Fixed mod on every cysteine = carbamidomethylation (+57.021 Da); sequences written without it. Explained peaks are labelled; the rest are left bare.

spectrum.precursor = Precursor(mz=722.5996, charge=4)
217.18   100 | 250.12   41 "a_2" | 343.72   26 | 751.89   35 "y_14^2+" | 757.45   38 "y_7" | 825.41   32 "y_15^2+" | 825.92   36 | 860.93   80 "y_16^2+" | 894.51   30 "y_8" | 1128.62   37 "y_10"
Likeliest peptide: NYSDDTMNILAFTGDTPHHTVTPIAR
Estimated probability: 60%
Lower-ranked matches: other (40%)

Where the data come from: Origin (species): Streptococcus mutans serotype C. Conditions of this sample: material: cytoplasmic membrane; medium: Terleckyj defined medium; genotype: sfp deletion. Protein digestion was performed with trypsin. The instrument in this experiment was Q Exactive HF.